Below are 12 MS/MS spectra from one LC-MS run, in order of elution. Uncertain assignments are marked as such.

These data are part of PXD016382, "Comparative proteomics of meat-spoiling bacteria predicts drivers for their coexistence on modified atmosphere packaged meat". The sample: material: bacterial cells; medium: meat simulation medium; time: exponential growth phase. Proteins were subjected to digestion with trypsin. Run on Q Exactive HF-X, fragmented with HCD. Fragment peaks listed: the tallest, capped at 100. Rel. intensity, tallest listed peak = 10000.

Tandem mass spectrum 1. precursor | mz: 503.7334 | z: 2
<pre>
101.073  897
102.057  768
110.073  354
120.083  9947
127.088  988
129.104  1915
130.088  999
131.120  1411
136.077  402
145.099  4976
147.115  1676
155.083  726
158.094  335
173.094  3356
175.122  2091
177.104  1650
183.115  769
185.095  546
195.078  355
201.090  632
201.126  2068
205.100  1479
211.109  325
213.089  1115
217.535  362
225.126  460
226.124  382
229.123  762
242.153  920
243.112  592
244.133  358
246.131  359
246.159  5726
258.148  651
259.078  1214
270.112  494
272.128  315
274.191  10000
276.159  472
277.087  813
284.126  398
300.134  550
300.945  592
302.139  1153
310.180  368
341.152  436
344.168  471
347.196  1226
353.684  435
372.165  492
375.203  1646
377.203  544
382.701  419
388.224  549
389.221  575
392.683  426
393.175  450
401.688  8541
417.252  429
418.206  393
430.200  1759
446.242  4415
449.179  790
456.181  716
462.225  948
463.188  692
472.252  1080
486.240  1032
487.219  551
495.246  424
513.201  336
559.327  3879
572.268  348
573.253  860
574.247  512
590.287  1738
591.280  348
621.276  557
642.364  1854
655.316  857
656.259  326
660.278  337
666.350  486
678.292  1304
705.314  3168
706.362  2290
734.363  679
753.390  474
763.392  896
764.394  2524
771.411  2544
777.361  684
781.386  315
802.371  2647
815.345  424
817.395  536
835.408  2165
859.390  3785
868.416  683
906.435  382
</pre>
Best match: FGPN[Deamidated]QDAEK (0.99)
Molecular formula: C43H63N11O17
Species: Carnobacterium maltaromaticum
Peak labels: 147.12 is y1+ | 276.16 is y2+ | 347.20 is y3+ | 462.23 is y4+ | 590.29 is y5+ | 705.31 is y6+ | 802.37 is y7+ | 401.69 is y7++ | 859.39 is y8+ | 430.20 is y8++ | 205.10 is b2+ | 660.28 is b6+ | 129.10 is y1-H2O+ | 130.09 is y1-NH3+ | 258.15 is y2-H2O+ | 392.68 is y7-H2O++ | 393.18 is y7-NH3++ | 177.10 is a2+ | 270.11 is int(GPN[Deamidated]) | 341.15 is int(PN[Deamidated]Q) | 456.18 is int(PN[Deamidated]QD) | 656.26 is int(PN[Deamidated]QDAE) | 101.07 is imm. Q | 102.06 is imm. E | 120.08 is imm. F

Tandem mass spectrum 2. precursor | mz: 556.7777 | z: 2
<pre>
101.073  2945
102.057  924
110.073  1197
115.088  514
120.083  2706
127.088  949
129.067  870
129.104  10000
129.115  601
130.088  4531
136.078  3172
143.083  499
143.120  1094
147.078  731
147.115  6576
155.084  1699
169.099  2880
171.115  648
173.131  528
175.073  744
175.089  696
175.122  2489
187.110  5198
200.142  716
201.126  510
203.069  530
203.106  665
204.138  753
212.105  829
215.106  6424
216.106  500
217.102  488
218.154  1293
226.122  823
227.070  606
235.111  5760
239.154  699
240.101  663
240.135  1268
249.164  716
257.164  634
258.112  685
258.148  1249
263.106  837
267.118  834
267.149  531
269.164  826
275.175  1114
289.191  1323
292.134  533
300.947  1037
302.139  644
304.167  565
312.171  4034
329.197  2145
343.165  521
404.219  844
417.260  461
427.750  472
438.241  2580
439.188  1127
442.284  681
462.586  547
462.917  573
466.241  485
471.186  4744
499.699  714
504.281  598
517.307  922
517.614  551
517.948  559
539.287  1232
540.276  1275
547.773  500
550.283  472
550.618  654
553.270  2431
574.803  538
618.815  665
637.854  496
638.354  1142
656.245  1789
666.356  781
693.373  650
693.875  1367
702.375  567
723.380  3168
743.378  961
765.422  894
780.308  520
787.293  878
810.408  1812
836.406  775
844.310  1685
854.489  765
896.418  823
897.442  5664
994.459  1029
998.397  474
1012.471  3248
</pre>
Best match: VDSSGIDYQK at M+1 (0.99)
Molecular formula: C47H74N12O19
Species: Carnobacterium maltaromaticum
Peak labels: 147.12 is y1+ | 275.18 is y2+ | 438.24 is y3+ | 553.27 is y4+ | 666.36 is y5+ | 723.38 is y6+ | 810.41 is y7+ | 897.44 is y8+ | 1012.47 is y9+ | 215.11 is b2+ | 302.14 is b3+ | 129.10 is y1-H2O+ | 130.09 is y1-NH3+ | 257.16 is y2-H2O+ | 258.15 is y2-NH3+ | 994.46 is y9-H2O+ | 187.11 is a2+ | 101.07 is imm. Q | 136.08 is imm. Y | 216.11 is b2+ 13C

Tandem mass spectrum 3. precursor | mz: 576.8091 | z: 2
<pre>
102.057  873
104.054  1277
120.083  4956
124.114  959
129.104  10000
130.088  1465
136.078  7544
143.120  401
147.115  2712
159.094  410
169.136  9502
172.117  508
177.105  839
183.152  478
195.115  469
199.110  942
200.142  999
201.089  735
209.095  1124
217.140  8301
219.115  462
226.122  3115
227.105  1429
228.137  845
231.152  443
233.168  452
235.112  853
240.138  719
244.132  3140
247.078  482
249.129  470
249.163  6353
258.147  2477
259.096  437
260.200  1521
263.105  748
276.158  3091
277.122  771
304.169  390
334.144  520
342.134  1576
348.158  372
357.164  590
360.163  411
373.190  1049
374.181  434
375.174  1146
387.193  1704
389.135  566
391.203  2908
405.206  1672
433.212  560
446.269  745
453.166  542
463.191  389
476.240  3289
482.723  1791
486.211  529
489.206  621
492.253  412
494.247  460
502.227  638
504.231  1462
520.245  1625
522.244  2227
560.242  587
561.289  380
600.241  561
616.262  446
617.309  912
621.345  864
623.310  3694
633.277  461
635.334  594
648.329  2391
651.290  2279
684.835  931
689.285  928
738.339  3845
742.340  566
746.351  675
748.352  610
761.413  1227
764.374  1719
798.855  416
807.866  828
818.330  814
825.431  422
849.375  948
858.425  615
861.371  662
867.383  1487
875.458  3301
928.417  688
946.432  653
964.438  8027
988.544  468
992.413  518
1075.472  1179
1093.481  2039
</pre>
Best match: YLNISDADLK at M+1 (0.99)
Molecular formula: C51H82N12O18
Species: Carnobacterium maltaromaticum
Peak labels: 147.12 is y1+ | 260.20 is y2+ | 446.27 is y4+ | 648.33 is y6+ | 761.41 is y7+ | 875.46 is y8+ | 988.54 is y9+ | 391.20 is b3+ | 129.10 is y1-H2O+ | 130.09 is y1-NH3+ | 858.43 is y8-NH3+ | 373.19 is b3-H2O+ | 249.16 is a2+ | 387.19 is int(ISDA) | 389.14 is int(SDAD) | 136.08 is imm. Y

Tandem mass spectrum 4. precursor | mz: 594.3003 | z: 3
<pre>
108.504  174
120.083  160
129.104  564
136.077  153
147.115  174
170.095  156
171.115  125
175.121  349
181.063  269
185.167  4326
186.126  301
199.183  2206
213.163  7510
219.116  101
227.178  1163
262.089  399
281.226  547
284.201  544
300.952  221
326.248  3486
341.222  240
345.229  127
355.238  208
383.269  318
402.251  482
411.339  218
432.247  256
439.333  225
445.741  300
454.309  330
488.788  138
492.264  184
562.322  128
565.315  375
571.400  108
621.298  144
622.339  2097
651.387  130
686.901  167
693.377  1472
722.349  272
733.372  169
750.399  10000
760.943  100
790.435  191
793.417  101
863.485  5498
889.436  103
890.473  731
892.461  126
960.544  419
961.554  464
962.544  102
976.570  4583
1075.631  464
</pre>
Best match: SMLHLSGYAVTMDDLK (0.75); other (0.25)
Peak labels: 147.12 is y1+ | 621.30 is y5+ | 722.35 is y6+ | 892.46 is y8+ | 889.44 is b8+ | 129.10 is y1-H2O+ | 136.08 is imm. Y

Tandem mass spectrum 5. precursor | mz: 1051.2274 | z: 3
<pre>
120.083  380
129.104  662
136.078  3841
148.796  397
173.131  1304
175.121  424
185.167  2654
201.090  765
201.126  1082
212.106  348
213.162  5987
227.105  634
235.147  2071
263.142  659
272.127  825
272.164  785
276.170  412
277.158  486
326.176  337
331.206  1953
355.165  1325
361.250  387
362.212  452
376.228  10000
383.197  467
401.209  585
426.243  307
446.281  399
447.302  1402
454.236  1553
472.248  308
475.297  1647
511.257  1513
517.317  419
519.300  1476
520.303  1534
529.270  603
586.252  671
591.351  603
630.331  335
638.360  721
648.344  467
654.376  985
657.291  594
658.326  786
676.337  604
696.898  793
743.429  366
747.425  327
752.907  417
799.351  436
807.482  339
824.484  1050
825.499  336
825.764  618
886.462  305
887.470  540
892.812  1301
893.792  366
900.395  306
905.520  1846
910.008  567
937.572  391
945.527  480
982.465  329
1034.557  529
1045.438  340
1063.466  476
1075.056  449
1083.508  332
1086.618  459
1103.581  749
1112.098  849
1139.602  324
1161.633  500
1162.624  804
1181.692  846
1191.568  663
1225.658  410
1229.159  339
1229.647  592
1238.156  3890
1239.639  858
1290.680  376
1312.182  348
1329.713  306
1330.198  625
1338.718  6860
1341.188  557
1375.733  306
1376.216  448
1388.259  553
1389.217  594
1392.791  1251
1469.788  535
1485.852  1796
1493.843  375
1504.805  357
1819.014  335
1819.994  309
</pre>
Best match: SIAEAGFPTAGGSDAPVETPNPFLGIHAAVTR at M+1 (0.90)
Molecular formula: C140H216N38O45
Species: Carnobacterium maltaromaticum
Peak labels: 175.12 is y1+ | 276.17 is y2+ | 446.28 is y4+ | 517.32 is y5+ | 654.38 is y6+ | 824.48 is y8+ | 937.57 is y9+ | 1181.69 is y11+ | 591.35 is y11++ | 1392.79 is y13+ | 696.90 is y13++ | 1493.84 is y14+ | 747.43 is y14++ | 1819.01 is y17+ | 910.01 is y17++ | 945.53 is y18++ | 1103.58 is y22++ | 1238.16 is y25++ | 201.13 is b2+ | 272.16 is b3+ | 401.21 is b4+ | 472.25 is b5+ | 529.27 is b6+ | 676.34 is b7+ | 1229.65 is y25-NH3++ | 383.20 is b4-H2O+ | 454.24 is b5-H2O+ | 511.26 is b6-H2O+ | 658.33 is b7-H2O+ | 173.13 is a2+ | 648.34 is a7+ | 272.13 is int(AEA) | 326.18 is int(PVE) | 120.08 is imm. F

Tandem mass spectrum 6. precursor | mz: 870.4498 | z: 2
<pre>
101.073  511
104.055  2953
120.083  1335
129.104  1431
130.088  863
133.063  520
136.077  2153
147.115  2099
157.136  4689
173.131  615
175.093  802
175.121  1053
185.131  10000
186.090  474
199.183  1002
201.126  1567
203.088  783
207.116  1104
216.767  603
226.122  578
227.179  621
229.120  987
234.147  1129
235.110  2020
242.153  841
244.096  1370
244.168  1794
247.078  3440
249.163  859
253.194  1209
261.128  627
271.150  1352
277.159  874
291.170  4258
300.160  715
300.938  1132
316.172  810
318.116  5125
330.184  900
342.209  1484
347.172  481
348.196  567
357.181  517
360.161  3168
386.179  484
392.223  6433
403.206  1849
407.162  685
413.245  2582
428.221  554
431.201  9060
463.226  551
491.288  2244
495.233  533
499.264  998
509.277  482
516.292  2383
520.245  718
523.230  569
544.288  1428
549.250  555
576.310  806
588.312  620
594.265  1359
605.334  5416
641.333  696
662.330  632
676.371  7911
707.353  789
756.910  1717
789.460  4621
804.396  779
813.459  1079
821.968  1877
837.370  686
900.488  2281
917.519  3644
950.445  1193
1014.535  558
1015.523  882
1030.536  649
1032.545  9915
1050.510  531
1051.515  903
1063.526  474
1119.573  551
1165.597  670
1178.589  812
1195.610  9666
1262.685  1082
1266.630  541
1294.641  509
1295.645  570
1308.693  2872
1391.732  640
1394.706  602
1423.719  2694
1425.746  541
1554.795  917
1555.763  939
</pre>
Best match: IAMDLYDQLANVTGSK at M+1 (0.99)
Molecular formula: C75H123N19O26S
Species: Carnobacterium maltaromaticum
Peak labels: 147.12 is y1+ | 234.15 is y2+ | 291.17 is y3+ | 392.22 is y4+ | 491.29 is y5+ | 605.33 is y6+ | 676.37 is y7+ | 789.46 is y8+ | 917.52 is y9+ | 1032.55 is y10+ | 1195.61 is y11+ | 1308.69 is y12+ | 1423.72 is y13+ | 185.13 is b2+ | 316.17 is b3+ | 431.20 is b4+ | 544.29 is b5+ | 707.35 is b6+ | 950.45 is b8+ | 1063.53 is b9+ | 129.10 is y1-H2O+ | 130.09 is y1-NH3+ | 588.31 is y6-NH3+ | 900.49 is y9-NH3+ | 1014.54 is y10-H2O+ | 1015.52 is y10-NH3+ | 1178.59 is y11-NH3+ | 804.40 is y15-H2O++ | 157.14 is a2+ | 403.21 is a4+ | 516.29 is a5+ | 173.13 is int(VT-CO) | 175.09 is int(AM-CO) | 186.09 is int(AN) | 201.13 is int(VT) | 203.09 is int(AM) | 229.12 is int(DL) | 242.15 is int(QL) | 244.10 is int(DQ) | 247.08 is int(MD) | 249.16 is int(LY-CO) | 277.16 is int(LY) | 318.12 is int(AMD) | 357.18 is int(DQL) | 360.16 is int(MDL) | 407.16 is int(YDQ) | 428.22 is int(DQLA) | 520.25 is int(LYDQ) | 523.23 is int(MDLY) | 101.07 is imm. Q | 104.06 is imm. M | 136.08 is imm. Y

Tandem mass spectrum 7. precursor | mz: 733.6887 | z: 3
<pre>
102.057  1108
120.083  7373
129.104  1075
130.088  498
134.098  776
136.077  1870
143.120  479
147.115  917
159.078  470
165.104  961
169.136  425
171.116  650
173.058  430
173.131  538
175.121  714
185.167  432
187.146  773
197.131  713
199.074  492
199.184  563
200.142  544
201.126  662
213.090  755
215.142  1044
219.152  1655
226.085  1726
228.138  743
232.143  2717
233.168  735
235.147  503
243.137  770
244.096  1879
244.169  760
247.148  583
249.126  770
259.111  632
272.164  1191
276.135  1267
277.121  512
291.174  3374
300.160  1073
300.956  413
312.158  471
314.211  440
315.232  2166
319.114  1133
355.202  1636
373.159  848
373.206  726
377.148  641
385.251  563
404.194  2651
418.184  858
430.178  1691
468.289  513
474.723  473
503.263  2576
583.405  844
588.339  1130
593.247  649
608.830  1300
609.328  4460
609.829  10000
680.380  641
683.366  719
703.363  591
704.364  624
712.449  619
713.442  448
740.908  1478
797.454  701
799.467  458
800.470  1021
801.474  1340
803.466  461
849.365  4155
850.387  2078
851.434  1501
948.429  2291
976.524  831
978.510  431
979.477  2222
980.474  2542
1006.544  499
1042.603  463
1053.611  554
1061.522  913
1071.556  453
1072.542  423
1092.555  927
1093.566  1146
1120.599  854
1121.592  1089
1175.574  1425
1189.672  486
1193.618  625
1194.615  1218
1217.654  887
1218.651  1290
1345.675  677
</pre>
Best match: no reliable match

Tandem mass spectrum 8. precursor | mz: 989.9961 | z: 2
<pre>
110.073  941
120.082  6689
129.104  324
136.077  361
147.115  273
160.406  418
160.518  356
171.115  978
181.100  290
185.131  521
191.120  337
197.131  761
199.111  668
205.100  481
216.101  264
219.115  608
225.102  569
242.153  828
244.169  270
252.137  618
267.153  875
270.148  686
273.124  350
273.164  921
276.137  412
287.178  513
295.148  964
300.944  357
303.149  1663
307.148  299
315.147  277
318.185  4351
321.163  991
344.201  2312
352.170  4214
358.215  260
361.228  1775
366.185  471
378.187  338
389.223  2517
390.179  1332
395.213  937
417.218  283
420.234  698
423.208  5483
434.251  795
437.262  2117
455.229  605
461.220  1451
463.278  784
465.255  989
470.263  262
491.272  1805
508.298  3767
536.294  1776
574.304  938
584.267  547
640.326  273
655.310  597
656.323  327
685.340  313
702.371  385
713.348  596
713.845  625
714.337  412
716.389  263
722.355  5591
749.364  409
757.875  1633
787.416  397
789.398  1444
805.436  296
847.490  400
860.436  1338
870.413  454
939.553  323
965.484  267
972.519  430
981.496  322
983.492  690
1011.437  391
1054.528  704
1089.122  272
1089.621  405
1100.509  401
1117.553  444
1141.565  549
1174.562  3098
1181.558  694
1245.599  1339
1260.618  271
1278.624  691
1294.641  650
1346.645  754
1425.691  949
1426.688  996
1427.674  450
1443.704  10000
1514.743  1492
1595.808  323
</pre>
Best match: LGFFAPTAGQEASQLASHF (0.99)
Molecular formula: C91H131N23O27
Species: Carnobacterium maltaromaticum
Peak labels: 303.15 is y2+ | 390.18 is y3+ | 461.22 is y4+ | 574.30 is y5+ | 702.37 is y6+ | 789.40 is y7+ | 860.44 is y8+ | 1174.56 is y11+ | 1245.60 is y12+ | 1346.65 is y13+ | 1443.70 is y14+ | 722.36 is y14++ | 1514.74 is y15+ | 757.88 is y15++ | 171.12 is b2+ | 318.19 is b3+ | 465.26 is b4+ | 536.29 is b5+ | 805.44 is b8+ | 685.34 is y6-NH3+ | 1100.51 is y10-NH3+ | 1425.69 is y14-H2O+ | 1426.69 is y14-NH3+ | 713.35 is y14-H2O++ | 713.85 is y14-NH3++ | 749.36 is y15-NH3++ | 716.39 is b7-H2O+ | 787.42 is b8-H2O+ | 437.26 is a4+ | 508.30 is a5+ | 181.10 is int(PT-H2O) | 185.13 is int(LA) | 191.12 is int(FA-CO) | 199.11 is int(PT) | 205.10 is int(GF) | 216.10 is int(SQ) | 219.12 is int(FA) | 225.10 is int(SH) | 242.15 is int(QL) | 252.14 is int(APT-H2O) | 267.15 is int(FF-CO) | 270.15 is int(APT) | 295.15 is int(FF) | 352.17 is int(GFF) | 366.19 is int(FFA) | 417.22 is int(FAPT) | 423.21 is int(GFFA) | 455.23 is int(PTAGQ) | 110.07 is imm. H | 120.08 is imm. F

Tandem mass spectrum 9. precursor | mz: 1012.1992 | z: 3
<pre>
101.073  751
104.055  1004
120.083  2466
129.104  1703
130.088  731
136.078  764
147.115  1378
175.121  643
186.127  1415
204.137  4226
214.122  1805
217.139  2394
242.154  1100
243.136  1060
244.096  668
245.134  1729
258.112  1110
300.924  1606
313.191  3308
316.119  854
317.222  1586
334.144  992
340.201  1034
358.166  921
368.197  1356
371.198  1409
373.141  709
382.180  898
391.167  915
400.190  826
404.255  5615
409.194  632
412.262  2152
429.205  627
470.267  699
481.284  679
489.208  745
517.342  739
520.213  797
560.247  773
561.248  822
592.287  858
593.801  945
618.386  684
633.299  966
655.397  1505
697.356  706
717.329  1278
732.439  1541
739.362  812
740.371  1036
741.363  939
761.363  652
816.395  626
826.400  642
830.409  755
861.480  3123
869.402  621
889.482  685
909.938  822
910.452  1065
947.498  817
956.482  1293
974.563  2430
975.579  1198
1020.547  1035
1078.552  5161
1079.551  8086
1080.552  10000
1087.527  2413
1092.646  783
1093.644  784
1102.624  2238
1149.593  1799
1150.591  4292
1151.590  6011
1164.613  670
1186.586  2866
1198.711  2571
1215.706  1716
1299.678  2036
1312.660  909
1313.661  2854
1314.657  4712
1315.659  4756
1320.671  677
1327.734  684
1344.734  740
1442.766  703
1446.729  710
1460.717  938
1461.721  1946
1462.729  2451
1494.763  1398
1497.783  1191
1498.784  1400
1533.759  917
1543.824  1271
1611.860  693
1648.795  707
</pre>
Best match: GAIEVGKDADMVIFDQELQLENTISLGK at M+1 (0.98)
Molecular formula: C132H217N33O46S
Species: Carnobacterium maltaromaticum
Peak labels: 147.12 is y1+ | 204.14 is y2+ | 317.22 is y3+ | 404.26 is y4+ | 517.34 is y5+ | 618.39 is y6+ | 732.44 is y7+ | 861.48 is y8+ | 974.56 is y9+ | 1102.62 is y10+ | 1215.71 is y11+ | 242.15 is b3+ | 371.20 is b4+ | 470.27 is b5+ | 956.48 is b10+ | 1087.53 is b11+ | 1186.59 is b12+ | 593.80 is b12++ | 1299.68 is b13+ | 1446.73 is b14+ | 909.94 is b17++ | 1151.59 is b21++ | 1315.66 is b24++ | 129.10 is y1-H2O+ | 130.09 is y1-NH3+ | 186.13 is y2-H2O+ | 1327.73 is y12-NH3+ | 1078.55 is b20-NH3++ | 101.07 is a2+ | 373.14 is int(DQE) | 391.17 is int(FDQ) | 520.21 is int(FDQE) | 104.06 is imm. M | 120.08 is imm. F

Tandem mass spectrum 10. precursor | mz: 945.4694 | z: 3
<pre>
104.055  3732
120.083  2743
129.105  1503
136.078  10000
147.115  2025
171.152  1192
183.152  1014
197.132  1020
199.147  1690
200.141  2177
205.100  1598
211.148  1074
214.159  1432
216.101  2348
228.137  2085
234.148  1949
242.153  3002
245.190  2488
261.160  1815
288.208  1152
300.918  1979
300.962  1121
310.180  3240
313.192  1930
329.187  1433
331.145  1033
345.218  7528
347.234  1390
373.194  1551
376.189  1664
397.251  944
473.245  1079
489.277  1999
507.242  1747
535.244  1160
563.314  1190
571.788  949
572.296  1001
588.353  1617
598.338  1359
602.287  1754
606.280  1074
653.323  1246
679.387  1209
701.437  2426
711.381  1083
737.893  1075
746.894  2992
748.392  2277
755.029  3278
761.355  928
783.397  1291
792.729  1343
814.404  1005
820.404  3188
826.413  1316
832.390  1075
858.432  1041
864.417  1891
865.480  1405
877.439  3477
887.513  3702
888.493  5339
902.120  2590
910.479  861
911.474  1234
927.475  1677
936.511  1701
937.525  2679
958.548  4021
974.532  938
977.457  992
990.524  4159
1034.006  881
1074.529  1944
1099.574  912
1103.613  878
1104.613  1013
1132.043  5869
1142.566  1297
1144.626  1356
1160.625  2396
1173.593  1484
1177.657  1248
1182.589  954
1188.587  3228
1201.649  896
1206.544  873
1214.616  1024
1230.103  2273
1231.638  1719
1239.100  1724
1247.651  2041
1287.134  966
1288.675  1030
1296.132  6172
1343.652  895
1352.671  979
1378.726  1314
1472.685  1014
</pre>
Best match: VVNPETAAQYSYMMSGIIENASEISK at M+2 (0.99)
Molecular formula: C122H194N30O43S2
Species: Carnobacterium maltaromaticum
Peak labels: 147.12 is y1+ | 234.15 is y2+ | 347.23 is y3+ | 563.31 is y5+ | 748.39 is y7+ | 877.44 is y8+ | 990.52 is y9+ | 1103.61 is y10+ | 1160.63 is y11+ | 1247.65 is y12+ | 1378.73 is y13+ | 199.15 is b2+ | 313.19 is b3+ | 711.38 is b7+ | 910.48 is b9+ | 129.11 is y1-H2O+ | 1142.57 is b11-H2O+ | 171.15 is a2+ | 104.06 is imm. M | 136.08 is imm. Y | 1104.61 is y10+ 13C

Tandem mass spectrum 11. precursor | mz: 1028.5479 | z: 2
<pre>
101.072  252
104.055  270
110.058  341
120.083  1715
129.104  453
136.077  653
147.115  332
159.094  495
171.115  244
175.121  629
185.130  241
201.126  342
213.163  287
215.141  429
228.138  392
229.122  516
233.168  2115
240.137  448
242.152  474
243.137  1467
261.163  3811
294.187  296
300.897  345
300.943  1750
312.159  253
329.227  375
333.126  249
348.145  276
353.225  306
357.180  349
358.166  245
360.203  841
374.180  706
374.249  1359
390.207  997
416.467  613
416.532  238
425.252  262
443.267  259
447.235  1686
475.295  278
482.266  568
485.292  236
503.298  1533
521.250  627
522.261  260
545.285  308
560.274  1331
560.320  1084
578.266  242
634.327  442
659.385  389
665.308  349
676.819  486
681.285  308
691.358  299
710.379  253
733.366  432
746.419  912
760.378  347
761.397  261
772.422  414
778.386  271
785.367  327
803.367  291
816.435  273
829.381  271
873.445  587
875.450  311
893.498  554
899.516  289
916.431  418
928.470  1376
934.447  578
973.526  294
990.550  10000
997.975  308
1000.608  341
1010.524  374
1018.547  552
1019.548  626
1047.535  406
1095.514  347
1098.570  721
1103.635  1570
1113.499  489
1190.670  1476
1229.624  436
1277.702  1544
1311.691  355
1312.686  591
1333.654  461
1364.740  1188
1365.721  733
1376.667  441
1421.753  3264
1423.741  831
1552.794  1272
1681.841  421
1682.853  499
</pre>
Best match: LFLEMGSSSLPFSVLSGQR at M+1 (0.99)
Molecular formula: C92H147N23O28S
Species: Carnobacterium maltaromaticum
Peak labels: 175.12 is y1+ | 360.20 is y3+ | 447.24 is y4+ | 560.32 is y5+ | 659.39 is y6+ | 746.42 is y7+ | 893.50 is y8+ | 990.55 is y9+ | 1103.64 is y10+ | 1190.67 is y11+ | 1277.70 is y12+ | 1364.74 is y13+ | 1421.75 is y14+ | 1552.79 is y15+ | 1681.84 is y16+ | 261.16 is b2+ | 374.25 is b3+ | 503.30 is b4+ | 634.33 is b5+ | 691.36 is b6+ | 778.39 is b7+ | 973.53 is y9-NH3+ | 760.38 is b7-H2O+ | 934.45 is b9-H2O+ | 1047.54 is b10-H2O+ | 233.17 is a2+ | 475.30 is a4+ | 201.13 is int(SL) | 213.16 is int(VL) | 215.14 is int(LE-CO) | 243.14 is int(LE) | 374.18 is int(LEM) | 390.21 is int(FLE) | 521.25 is int(FLEM) | 101.07 is imm. Q | 104.06 is imm. M | 120.08 is imm. F | 1682.85 is y16+ 13C

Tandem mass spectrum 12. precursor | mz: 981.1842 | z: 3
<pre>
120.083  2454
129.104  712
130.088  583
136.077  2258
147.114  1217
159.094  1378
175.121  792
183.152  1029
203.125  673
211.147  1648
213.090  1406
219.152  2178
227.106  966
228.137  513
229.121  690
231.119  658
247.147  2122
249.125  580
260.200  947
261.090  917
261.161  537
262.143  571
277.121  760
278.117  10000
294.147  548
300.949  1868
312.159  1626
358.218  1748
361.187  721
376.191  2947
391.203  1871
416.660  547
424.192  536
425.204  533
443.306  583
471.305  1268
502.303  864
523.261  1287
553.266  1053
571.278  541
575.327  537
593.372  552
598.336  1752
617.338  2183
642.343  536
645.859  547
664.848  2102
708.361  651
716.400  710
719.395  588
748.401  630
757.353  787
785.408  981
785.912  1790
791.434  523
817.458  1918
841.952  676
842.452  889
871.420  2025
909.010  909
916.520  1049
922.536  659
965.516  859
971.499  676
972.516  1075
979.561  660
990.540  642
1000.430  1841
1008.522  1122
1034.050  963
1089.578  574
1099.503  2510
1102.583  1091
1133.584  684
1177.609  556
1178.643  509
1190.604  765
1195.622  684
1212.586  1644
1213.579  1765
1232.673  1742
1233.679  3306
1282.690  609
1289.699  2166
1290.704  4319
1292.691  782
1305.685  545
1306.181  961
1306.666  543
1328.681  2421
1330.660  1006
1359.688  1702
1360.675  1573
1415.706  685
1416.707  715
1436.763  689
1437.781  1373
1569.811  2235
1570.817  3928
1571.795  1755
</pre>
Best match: ETVPPATLLSWLSESPEGEVTVDQAGVK at M+2 (0.90)
Molecular formula: C130H207N31O46
Species: Carnobacterium maltaromaticum
Peak labels: 147.11 is y1+ | 502.30 is y5+ | 617.34 is y6+ | 716.40 is y7+ | 817.46 is y8+ | 916.52 is y9+ | 1102.58 is y11+ | 1328.68 is y13+ | 664.85 is y13++ | 1415.71 is y14+ | 708.36 is y14++ | 1305.69 is y25++ | 922.54 is b9+ | 129.10 is y1-H2O+ | 130.09 is y1-NH3+ | 213.09 is b2-H2O+ | 312.16 is b3-H2O+ | 791.43 is b8-H2O+ | 159.09 is imm. W | 1306.18 is y25++ 13C | 1416.71 is y14+ 13C